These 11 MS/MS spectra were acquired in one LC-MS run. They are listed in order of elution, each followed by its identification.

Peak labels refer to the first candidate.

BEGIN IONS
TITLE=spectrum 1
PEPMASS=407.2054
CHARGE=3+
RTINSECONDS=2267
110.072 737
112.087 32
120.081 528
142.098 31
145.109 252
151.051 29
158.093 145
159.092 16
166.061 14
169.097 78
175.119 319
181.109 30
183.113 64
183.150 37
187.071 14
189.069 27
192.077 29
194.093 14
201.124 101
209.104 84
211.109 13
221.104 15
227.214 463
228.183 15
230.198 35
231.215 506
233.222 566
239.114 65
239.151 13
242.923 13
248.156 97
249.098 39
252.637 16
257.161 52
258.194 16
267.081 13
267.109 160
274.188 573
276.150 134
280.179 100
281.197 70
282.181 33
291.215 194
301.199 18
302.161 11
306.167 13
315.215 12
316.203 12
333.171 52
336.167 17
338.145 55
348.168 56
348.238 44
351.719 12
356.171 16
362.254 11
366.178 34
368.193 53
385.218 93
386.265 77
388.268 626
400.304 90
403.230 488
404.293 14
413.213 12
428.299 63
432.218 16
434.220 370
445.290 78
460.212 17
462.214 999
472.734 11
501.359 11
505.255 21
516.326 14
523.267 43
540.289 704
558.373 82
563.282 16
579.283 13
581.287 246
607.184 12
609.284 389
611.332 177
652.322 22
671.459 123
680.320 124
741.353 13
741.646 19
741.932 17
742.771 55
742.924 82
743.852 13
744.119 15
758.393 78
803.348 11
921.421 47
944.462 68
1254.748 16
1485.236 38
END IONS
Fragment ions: 110.072 is H immonium, 112.087 is R-NH3 immonium, 120.081 is F immonium, 145.109 is tag ion, 158.093 is y1-NH3, 175.119 is y1, 181.109 is int AH-CO, 187.071 is int GE, 209.104 is int AH, 239.114 is int HE-CO, 248.156 is a1, 249.098 is int HE-H2O, 257.161 is y2-NH3, 267.109 is int HE, 274.188 is y2, 276.150 is b1, 306.167 is y5²⁺, 333.171 is b2, 338.145 is int AHE, 348.168 is int HEV-H2O, 356.171 is int FAH, 366.178 is int HEV, 385.218 is y3-H2O, 403.230 is y3, 434.220 is a3, 462.214 is b3, 472.734 is y8²⁺, 523.267 is y4-NH3, 540.289 is y4, 581.287 is a4, 609.284 is b4, 611.332 is y5, 652.322 is a5, 680.320 is b5, 758.393 is y6, 944.462 is y8
Best hit: [iTRAQ4plex]-MGEFAHEVR
Match probability: 0.99
Formula: C50[13C]3H82N15[15N]O15S
Calculated monoisotopic mass: 1218.5937 Da
Precursor mass error: +0.5 ppm
Bonds covered: 8 of 8
Observed mass: 1218.594 Da

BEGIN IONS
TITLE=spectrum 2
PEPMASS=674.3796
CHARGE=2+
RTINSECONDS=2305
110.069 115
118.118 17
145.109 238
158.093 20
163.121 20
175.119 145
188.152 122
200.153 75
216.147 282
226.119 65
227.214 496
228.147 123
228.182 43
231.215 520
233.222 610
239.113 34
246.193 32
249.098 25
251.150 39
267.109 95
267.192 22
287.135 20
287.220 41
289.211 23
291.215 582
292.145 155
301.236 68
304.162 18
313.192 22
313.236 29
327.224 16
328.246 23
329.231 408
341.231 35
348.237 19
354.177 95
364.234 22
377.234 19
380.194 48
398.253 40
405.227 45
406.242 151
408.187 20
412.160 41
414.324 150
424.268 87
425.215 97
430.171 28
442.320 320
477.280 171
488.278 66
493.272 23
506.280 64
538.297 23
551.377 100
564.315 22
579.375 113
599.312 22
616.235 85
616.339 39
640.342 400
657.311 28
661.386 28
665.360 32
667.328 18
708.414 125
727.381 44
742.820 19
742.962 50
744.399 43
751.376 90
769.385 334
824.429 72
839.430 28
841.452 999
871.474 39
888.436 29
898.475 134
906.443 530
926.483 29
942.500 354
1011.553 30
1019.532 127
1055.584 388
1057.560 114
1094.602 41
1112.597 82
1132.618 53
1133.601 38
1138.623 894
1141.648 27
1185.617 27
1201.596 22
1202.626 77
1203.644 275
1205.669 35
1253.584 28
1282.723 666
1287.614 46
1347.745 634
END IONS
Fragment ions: 145.109 is tag ion, 188.152 is a1, 216.147 is b1, 291.215 is y1, 301.236 is a2, 329.231 is b2, 364.234 is int LLH, 380.194 is int LHE, 406.242 is y2, 412.160 is int HEY-H2O, 414.324 is a3, 430.171 is int HEY, 442.320 is b3, 477.280 is y3, 551.377 is a4, 579.375 is b4, 640.342 is y4, 708.414 is b5, 751.376 is y5-H2O, 769.385 is y5, 871.474 is b6, 888.436 is y6-H2O, 906.443 is y6, 1019.532 is y7, 1132.618 is y8, 1347.745 is parent
Best hit: [iTRAQ4plex]-ALLHEYADK[iTRAQ4plex]
Match probability: 0.99
Formula: C56[13C]6H98N14[15N]2O17
Calculated monoisotopic mass: 1346.7438 Da
Precursor mass error: +0.6 ppm
Bonds covered: 8 of 8
Observed mass: 1346.745 Da
Likely co-fragmented peptide: [iTRAQ4plex]-M[Oxidation]ITPQQAIER, charge 2, m/z 673.86; its peaks: 175.119 is y1, 304.162 is y2, 405.227 is b2, 506.280 is b3, 616.339 is y5, 744.399 is y6, 841.452 is y7, 942.500 is y8, 1055.584 is y9

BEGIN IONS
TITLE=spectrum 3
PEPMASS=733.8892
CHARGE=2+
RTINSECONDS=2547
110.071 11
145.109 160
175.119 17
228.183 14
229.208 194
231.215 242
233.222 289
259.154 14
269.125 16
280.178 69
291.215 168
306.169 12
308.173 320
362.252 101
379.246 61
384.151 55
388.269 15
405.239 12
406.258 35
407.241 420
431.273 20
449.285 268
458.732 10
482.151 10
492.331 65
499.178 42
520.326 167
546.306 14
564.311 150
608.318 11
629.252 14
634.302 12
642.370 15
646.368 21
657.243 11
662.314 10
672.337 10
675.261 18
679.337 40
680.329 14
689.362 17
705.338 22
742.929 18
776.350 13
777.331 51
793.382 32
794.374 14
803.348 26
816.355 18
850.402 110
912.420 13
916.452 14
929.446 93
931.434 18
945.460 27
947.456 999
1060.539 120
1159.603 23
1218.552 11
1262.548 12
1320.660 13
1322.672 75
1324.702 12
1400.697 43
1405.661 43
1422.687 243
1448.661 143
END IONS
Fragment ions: 145.109 is tag ion, 269.125 is int PGN, 280.178 is a1, 291.215 is y1, 308.173 is b1, 362.252 is y2, 379.246 is a2, 384.151 is int PGND, 407.241 is b2, 431.273 is y3-H2O, 449.285 is y3, 492.331 is a3, 499.178 is int PGNDD, 520.326 is b3, 546.306 is y4-H2O, 564.311 is y4, 662.314 is y5-NH3, 679.337 is y5, 776.350 is y6-NH3, 793.382 is y6, 850.402 is y7, 929.446 is y8-H2O, 947.456 is y8, 1060.539 is y9, 1159.603 is y10
Best hit: [iTRAQ4plex]-YVIPGNDDSAK[iTRAQ4plex]
Match probability: 0.99
Formula: C59[13C]6H103N15[15N]2O21
Calculated monoisotopic mass: 1465.7656 Da
Precursor mass error: -1.2 ppm
Bonds covered: 10 of 10
Observed mass: 1465.764 Da

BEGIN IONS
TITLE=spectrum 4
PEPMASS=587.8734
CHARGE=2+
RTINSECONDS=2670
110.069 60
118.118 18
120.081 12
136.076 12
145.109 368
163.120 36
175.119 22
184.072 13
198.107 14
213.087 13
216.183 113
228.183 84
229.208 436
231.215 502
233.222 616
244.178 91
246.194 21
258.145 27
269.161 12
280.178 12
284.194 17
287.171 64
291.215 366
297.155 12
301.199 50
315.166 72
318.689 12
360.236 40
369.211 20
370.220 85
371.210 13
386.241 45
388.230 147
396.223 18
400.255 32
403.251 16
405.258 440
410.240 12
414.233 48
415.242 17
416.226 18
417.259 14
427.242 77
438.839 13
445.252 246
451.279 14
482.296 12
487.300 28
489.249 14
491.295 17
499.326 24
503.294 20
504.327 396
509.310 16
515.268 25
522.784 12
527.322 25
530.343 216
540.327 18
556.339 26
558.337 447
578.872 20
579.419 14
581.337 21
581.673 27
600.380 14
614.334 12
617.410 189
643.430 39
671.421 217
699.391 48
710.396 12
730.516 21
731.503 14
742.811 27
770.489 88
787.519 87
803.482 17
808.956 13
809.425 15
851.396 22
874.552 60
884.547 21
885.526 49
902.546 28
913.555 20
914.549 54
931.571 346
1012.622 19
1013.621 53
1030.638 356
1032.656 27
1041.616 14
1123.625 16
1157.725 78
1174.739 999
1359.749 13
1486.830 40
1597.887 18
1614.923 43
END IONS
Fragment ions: 145.109 is tag ion, 216.183 is a1, 244.178 is b1, 258.145 is int SGL, 291.215 is y1, 301.199 is b2, 315.166 is int GSGL, 360.236 is a3, 370.220 is b3-H2O, 388.230 is b3, 405.258 is y2, 417.259 is a4, 427.242 is b4-H2O, 445.252 is b4, 487.300 is y3-NH3, 504.327 is y3, 530.343 is a5, 540.327 is b5-H2O, 558.337 is b5, 578.872 is parent-H2O²⁺, 600.380 is y4-NH3, 617.410 is y4, 643.430 is a6, 671.421 is b6, 770.489 is b7, 787.519 is y6, 874.552 is y7, 913.555 is y8-H2O, 914.549 is y8-NH3, 931.571 is y8, 1174.739 is parent
Best hit: [iTRAQ4plex]-VGSGLIVNK[iTRAQ4plex]
Match probability: 0.99
Formula: C47[13C]6H95N13[15N]2O14
Calculated monoisotopic mass: 1173.7325 Da
Precursor mass error: -0.2 ppm
Bonds covered: 8 of 8
Observed mass: 1173.732 Da

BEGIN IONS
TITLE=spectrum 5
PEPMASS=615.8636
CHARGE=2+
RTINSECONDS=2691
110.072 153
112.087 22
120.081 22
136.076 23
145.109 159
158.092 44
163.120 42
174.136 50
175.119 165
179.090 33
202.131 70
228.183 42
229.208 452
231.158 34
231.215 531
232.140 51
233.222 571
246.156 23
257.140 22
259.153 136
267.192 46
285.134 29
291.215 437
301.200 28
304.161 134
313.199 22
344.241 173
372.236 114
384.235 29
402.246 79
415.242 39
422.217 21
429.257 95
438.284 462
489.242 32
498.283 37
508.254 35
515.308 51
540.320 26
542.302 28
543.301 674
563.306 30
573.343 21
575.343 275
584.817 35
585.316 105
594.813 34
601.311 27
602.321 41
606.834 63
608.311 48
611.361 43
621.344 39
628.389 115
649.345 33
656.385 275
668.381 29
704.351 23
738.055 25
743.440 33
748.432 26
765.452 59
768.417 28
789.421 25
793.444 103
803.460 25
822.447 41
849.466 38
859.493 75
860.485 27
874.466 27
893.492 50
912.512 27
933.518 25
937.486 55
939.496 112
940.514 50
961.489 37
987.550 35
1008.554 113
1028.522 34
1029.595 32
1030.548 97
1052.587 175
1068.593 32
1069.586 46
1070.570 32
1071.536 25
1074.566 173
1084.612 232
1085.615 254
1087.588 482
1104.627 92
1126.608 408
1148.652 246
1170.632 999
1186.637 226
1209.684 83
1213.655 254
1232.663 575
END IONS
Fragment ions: 110.072 is H immonium, 120.081 is F immonium, 145.109 is tag ion, 174.136 is a1, 202.131 is b1, 231.158 is a2, 259.153 is b2, 291.215 is y1, 344.241 is a3, 372.236 is b3, 422.217 is int GNIH, 429.257 is b4, 438.284 is y2, 515.308 is a5, 543.301 is b5, 575.343 is y3, 628.389 is a6, 656.385 is b6, 765.452 is a7, 793.444 is b7, 859.493 is y6, 912.512 is a8, 940.514 is b8, 1029.595 is y8
Best hit: [iTRAQ4plex]-GGLGNIHFK[iTRAQ4plex]
Match probability: 0.99
Formula: C51[13C]6H91N15[15N]2O13
Calculated monoisotopic mass: 1229.7124 Da
Precursor mass error: +0.2 ppm
Bonds covered: 8 of 8
Observed mass: 1229.713 Da

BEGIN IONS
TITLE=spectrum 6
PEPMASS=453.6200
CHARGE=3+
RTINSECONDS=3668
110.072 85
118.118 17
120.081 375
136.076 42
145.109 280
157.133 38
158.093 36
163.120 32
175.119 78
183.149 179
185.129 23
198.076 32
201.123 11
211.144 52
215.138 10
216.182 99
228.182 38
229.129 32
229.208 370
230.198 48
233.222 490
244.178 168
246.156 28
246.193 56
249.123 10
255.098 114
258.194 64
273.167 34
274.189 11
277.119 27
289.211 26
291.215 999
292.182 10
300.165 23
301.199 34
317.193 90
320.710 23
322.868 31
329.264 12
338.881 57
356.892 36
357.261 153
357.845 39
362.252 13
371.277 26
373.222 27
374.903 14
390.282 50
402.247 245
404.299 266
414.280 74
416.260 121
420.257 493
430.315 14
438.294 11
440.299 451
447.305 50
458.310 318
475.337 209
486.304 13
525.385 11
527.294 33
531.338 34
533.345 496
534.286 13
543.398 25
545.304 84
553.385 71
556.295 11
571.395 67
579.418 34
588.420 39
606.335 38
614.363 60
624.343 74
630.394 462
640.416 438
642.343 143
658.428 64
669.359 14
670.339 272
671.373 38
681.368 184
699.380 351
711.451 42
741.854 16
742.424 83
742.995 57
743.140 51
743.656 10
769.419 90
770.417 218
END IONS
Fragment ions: 145.109 is tag ion, 183.149 is int PL-CO, 201.123 is int IS, 211.144 is int PL, 215.138 is int LT, 216.182 is a1, 244.178 is b1, 274.189 is y1-NH3, 291.215 is y1, 329.264 is a2, 357.261 is b2, 402.247 is y2-H2O, 420.257 is y2, 430.315 is a3, 440.299 is b3-H2O, 458.310 is b3, 533.345 is y3, 543.398 is a4, 553.385 is b4-H2O, 571.395 is b4, 630.394 is y4, 640.416 is b5-H2O, 658.428 is b5, 711.451 is b6-H2O
Best hit: [iTRAQ4plex]-VLTISAPLEK[iTRAQ4plex]
Match probability: 0.99
Formula: C57[13C]6H111N13[15N]2O17
Calculated monoisotopic mass: 1357.8424 Da
Precursor mass error: -3.1 ppm
Bonds covered: 9 of 9
Observed mass: 1357.838 Da

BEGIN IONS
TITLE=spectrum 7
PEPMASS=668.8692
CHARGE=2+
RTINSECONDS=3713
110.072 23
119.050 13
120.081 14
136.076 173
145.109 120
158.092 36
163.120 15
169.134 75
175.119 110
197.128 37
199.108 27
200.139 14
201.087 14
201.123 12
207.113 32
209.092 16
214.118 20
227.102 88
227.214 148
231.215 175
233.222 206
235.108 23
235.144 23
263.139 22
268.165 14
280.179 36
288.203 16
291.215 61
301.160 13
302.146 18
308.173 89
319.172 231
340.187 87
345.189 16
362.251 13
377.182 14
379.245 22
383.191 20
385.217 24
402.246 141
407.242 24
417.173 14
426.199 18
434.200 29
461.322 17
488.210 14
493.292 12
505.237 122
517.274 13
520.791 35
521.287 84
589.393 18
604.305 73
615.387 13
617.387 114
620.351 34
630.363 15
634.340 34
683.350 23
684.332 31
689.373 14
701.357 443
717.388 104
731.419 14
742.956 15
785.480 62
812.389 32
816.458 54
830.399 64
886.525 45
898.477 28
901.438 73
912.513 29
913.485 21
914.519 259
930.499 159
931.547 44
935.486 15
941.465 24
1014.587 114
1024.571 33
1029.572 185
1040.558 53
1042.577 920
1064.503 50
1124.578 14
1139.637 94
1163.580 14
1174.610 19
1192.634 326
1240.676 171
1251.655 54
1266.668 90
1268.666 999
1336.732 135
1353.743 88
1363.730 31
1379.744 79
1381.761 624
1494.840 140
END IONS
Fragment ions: 136.076 is Y immonium, 145.109 is tag ion, 158.092 is y1-NH3, 175.119 is y1, 280.179 is a1, 288.203 is y2, 308.173 is b1, 379.245 is a2, 385.217 is y3-NH3, 402.246 is y3, 407.242 is b2, 493.292 is a3, 517.274 is y4, 521.287 is b3, 620.351 is b4, 630.363 is y5, 689.373 is b5-H2O, 717.388 is y6, 816.458 is y7, 913.485 is y8-NH3, 930.499 is y8, 935.486 is b7, 1029.572 is y9, 1336.732 is parent
Best hit: [iTRAQ4plex]-YVNVSLDNIR
Match probability: 0.99
Formula: C56[13C]3H97N16[15N]O18
Calculated monoisotopic mass: 1335.7268 Da
Precursor mass error: -2.2 ppm
Bonds covered: 9 of 9
Observed mass: 1335.724 Da

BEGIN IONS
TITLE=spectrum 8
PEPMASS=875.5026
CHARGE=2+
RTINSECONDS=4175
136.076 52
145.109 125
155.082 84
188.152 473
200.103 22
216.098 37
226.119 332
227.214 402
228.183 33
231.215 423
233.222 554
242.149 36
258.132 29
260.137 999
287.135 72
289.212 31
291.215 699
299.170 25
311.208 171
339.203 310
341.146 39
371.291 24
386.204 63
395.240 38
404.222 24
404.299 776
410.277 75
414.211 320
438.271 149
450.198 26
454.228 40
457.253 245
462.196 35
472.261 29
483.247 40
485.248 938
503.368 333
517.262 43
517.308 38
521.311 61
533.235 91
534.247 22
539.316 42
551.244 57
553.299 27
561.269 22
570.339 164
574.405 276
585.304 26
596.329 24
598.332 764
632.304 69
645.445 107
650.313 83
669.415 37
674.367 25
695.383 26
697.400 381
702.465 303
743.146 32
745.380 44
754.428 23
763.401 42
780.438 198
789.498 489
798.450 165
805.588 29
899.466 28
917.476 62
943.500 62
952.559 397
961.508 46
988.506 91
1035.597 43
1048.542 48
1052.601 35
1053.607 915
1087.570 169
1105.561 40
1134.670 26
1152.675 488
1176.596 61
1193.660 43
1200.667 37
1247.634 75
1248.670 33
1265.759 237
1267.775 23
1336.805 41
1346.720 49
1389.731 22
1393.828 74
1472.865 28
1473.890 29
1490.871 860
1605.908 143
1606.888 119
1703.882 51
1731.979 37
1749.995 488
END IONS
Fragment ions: 136.076 is Y immonium, 145.109 is tag ion, 155.082 is int PG, 200.103 is int GAA, 216.098 is int SGA, 226.119 is int PGA, 242.149 is int GAL, 260.137 is b1, 287.135 is int SGAA, 291.215 is y1, 299.170 is int GAAV, 339.203 is int PGAL, 404.299 is y2, 414.211 is b3, 438.271 is int PGALV, 457.253 is a4, 485.248 is b4, 503.368 is y3, 539.316 is int PGALVT, 570.339 is a5, 574.405 is y4, 598.332 is b5, 645.445 is y5, 697.400 is b6, 702.465 is y6, 780.438 is b7-H2O, 789.498 is y7, 798.450 is b7, 943.500 is b8-H2O, 952.559 is y8, 961.508 is b8, 1035.597 is y9-H2O, 1048.542 is b9, 1053.607 is y9, 1105.561 is b10, 1134.670 is y10-H2O, 1152.675 is y10, 1176.596 is b11, 1247.634 is b12, 1265.759 is y11, 1336.805 is y12, 1346.720 is b13, 1393.828 is y13, 1472.865 is y14-H2O, 1490.871 is y14, 1749.995 is parent
Best hit: [iTRAQ4plex]-DPGALVTYSGAAVLK[iTRAQ4plex]
Match probability: 0.99
Formula: C74[13C]6H132N18[15N]2O23
Calculated monoisotopic mass: 1748.9916 Da
Precursor mass error: -0.6 ppm
Bonds covered: 14 of 14
Observed mass: 1748.991 Da

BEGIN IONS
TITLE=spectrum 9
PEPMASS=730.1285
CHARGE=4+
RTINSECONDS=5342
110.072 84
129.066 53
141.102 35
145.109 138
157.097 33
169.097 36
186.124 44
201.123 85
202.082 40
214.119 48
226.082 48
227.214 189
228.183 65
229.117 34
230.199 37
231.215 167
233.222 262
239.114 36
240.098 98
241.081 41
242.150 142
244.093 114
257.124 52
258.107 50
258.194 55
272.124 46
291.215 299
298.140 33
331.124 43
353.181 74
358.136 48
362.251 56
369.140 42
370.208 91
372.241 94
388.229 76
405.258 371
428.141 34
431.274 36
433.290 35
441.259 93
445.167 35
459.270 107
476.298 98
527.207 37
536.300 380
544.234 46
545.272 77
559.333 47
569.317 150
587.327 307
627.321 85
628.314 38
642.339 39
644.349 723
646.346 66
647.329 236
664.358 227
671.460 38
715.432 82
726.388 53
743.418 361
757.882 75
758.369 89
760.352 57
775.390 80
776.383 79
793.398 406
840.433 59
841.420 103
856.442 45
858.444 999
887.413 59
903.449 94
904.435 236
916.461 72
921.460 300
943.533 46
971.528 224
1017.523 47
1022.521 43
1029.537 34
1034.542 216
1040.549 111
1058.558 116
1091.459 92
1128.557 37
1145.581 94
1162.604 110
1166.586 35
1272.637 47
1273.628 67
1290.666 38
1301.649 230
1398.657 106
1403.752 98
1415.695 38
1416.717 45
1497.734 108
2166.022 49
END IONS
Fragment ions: 145.109 is tag ion, 157.097 is int GV, 186.124 is int NV-CO, 201.123 is int LS, 202.082 is int NS, 214.119 is int NV, 226.082 is int NE-H2O, 229.117 is int DL, 230.199 is a1, 240.098 is int QE-H2O, 242.150 is int LQ, 244.093 is int NE, 257.124 is int QQ, 258.107 is int QE, 258.194 is b1, 272.124 is int GVD, 291.215 is y1, 331.124 is int SNE, 358.136 is int NEN, 370.208 is int LQQ, 372.241 is b2, 388.229 is y2-NH3, 405.258 is y2, 431.274 is a3, 441.259 is b3-H2O, 445.167 is int SNEN, 459.270 is b3, 536.300 is y3, 559.333 is a4, 569.317 is b4-H2O, 587.327 is b4, 627.321 is b5-NH3, 644.349 is b5, 646.346 is y4-H2O, 647.329 is y4-NH3, 664.358 is y4, 726.388 is b6-NH3, 743.418 is b6, 775.390 is y5-H2O, 793.398 is y5, 840.433 is b7-H2O, 841.420 is b7-NH3, 858.444 is b7, 903.449 is y6-H2O, 904.435 is y6-NH3, 921.460 is y6, 943.533 is a8, 971.528 is b8, 1017.523 is y7-NH3, 1034.542 is y7, 1040.549 is b9-H2O, 1058.558 is b9, 1145.581 is y8-NH3, 1162.604 is y8, 1273.628 is y21²⁺, 1290.666 is y9, 1301.649 is b11, 1398.657 is b12-NH3, 1403.752 is y10, 1415.695 is b12, 1497.734 is b13-NH3
Best hit: [iTRAQ4plex]-LNSQGVDLSNENVLQQLQEQMNK[iTRAQ4plex]
Match probability: 0.99
Formula: C116[13C]6H205N35[15N]2O43S
Calculated monoisotopic mass: 2916.4855 Da
Precursor mass error: -0.2 ppm
Bonds covered: 21 of 22
Observed mass: 2916.485 Da

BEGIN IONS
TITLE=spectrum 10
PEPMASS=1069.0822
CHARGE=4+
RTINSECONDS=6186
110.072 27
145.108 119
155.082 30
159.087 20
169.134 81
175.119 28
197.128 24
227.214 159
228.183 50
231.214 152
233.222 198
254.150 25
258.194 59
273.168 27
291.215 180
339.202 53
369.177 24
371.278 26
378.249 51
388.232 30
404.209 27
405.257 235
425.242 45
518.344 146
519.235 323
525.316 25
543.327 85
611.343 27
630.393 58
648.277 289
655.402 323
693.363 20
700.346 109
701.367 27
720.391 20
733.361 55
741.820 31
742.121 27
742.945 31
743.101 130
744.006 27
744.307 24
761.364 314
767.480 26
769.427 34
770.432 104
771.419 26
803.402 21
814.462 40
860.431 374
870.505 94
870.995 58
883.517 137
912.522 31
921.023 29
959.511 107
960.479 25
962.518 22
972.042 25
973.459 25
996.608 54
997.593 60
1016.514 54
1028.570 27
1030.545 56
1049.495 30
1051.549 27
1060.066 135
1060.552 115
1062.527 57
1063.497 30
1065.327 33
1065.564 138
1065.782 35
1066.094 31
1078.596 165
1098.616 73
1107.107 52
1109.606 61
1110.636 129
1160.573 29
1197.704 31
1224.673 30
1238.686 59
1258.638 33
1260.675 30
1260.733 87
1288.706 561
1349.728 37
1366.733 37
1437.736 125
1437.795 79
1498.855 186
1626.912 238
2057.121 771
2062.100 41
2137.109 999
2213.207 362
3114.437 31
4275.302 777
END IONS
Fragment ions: 110.072 is H immonium, 145.108 is tag ion, 155.082 is int GP, 169.134 is int PV-CO, 197.128 is int PV, 254.150 is int VGP, 273.168 is b2, 291.215 is y1, 339.202 is int PIQ, 369.177 is int DVGP, 388.232 is y2-NH3, 404.209 is b3, 405.257 is y2, 425.242 is int PVID, 518.344 is y3, 519.235 is b4, 648.277 is b5, 655.402 is y4, 761.364 is b6, 860.431 is b7, 870.505 is b14²⁺, 921.023 is b15²⁺, 1016.514 is b9, 1078.596 is b18²⁺, 1107.107 is b19²⁺, 1288.706 is b10, 1498.855 is b12, 1626.912 is b13, 2057.121 is b17, 2213.207 is b19
Best hit: [iTRAQ4plex]-GAMDELVVGK[iTRAQ4plex]PIQLTTDVGPVIDAEAQQNLLNHINK[iTRAQ4plex]
Match probability: 0.99
Formula: C179[13C]9H314N49[15N]3O58S
Calculated monoisotopic mass: 4272.3153 Da
Precursor mass error: -3.7 ppm
Bonds covered: 19 of 35
Observed mass: 4272.300 Da

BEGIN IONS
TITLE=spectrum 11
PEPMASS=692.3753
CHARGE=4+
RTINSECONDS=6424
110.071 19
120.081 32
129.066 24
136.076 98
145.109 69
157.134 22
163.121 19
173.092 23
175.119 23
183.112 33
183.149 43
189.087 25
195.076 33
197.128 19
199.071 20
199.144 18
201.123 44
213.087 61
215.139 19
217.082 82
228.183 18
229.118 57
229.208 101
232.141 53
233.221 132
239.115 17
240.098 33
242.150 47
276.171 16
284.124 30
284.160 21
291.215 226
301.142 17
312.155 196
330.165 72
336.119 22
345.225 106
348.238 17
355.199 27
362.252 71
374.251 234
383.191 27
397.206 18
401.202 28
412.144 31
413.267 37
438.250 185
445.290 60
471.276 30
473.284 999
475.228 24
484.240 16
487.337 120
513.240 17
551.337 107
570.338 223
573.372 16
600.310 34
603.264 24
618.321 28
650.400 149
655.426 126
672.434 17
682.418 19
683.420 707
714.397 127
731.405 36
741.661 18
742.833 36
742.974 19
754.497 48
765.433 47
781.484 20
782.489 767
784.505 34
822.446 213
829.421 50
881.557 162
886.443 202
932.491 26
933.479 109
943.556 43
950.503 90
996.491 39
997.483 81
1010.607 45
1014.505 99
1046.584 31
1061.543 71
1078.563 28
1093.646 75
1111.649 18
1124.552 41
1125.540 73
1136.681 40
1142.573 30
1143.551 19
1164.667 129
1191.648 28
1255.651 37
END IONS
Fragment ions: 136.076 is Y immonium, 145.109 is tag ion, 173.092 is int TA, 183.112 is int IS-H2O, 189.087 is int SE-CO, 199.071 is int SE-H2O, 199.144 is int VV, 201.123 is int IS, 217.082 is int SE, 229.118 is int VE, 232.141 is b1, 242.150 is int IQ, 276.171 is y3²⁺, 291.215 is y1, 312.155 is int VET-H2O, 330.165 is int VET, 336.119 is int GDY, 345.225 is b2, 374.251 is y2-CH4SO, 401.202 is int VETA, 438.250 is y2, 445.290 is a3, 473.284 is b3, 487.337 is y3-CH4SO, 551.337 is y3, 570.338 is b4, 650.400 is y4-CH4SO, 655.426 is a5, 683.420 is b5, 714.397 is y4, 754.497 is a6, 782.489 is b6, 822.446 is y6-CH4SO, 829.421 is y5, 881.557 is b7, 886.443 is y6, 950.503 is y7-CH4SO, 996.491 is y7-H2O, 997.483 is y7-NH3, 1010.607 is b8, 1014.505 is y7, 1078.563 is y8-CH4SO, 1093.646 is b9-H2O, 1111.649 is b9, 1124.552 is y8-H2O, 1125.540 is y8-NH3, 1142.573 is y8, 1164.667 is b10-H2O, 1191.648 is y9-CH4SO, 1255.651 is y9
Best hit: [iTRAQ4plex]-SIQPLVVETAISEIQQGDYLM[Oxidation]K[iTRAQ4plex]
Match probability: 0.99
Formula: C117[13C]6H204N28[15N]2O39S
Calculated monoisotopic mass: 2765.4765 Da
Precursor mass error: -1.6 ppm
Bonds covered: 18 of 21
Observed mass: 2765.472 Da

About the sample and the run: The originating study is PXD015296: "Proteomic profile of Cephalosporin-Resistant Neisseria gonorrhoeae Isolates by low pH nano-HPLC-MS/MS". Taxonomy: Neisseria gonorrhoeae. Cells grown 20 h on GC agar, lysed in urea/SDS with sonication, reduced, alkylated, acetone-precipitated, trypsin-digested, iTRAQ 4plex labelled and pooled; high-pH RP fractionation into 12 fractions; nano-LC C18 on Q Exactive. The sample: material: cells; medium: GC agar; time: 20 h growth; extract: whole-cell lysate, tryptic peptides; itraq channels: reference strain ATCC 49226 (114) and three cephalosporin-resistant clinical isolates (115, 116, 117). The peptides result from digestion with trypsin. Acquired on Q Exactive.